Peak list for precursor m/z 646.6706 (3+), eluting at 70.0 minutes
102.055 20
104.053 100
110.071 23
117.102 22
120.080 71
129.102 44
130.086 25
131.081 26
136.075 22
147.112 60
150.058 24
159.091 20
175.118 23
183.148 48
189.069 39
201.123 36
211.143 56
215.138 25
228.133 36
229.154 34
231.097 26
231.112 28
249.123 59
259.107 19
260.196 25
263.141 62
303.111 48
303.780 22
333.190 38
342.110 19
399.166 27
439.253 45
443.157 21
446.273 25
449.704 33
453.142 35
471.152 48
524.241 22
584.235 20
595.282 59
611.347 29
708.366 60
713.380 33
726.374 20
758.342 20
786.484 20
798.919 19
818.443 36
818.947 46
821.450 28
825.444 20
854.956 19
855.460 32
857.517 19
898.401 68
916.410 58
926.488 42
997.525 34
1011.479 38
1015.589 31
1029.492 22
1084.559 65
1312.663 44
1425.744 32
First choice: MGNPLLDISATVDHDVLK (prob. 0.99)
Mods: none; Elemental formula: C84H140N22O28S; Monoisotopic mass: 1936.9928 Da; Error: -1.5 ppm; Backbone bonds with an ion: 12 of 17; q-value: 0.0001; Protein match: Adenosine kinase (LOC116298541, A0A6P8IBL1); Neutral mass: 1936.990 Da; Specificity: one end was not made by the enzyme; Order not fixed by the main ion series: M1-G2, P4-L5, D7-I8, H14-V16
Peak assignments: y_1 147.112; y_2 260.196; y_5 611.347; y_6 726.374; y_7 825.444; y_8 926.488; y_9 997.525; y_10 1084.559; y_12 1312.663; y_13 1425.744; y_13 2+ 713.380; y_15 2+ 818.443; b_2 189.069; b_3 303.111; y_1-H2O 129.102; y_1-NH3 130.086; y_6-H2O 708.366; internal PLLD 439.253; imm. M 104.053; imm. H 110.071; y_15 2+ isotope 818.947

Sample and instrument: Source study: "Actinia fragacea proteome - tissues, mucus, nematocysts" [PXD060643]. The sample material stems from Actinia fragacea. Digestion of the proteins employed trypsin. The spectra come from Q Exactive HF, and fragmentation was by HCD.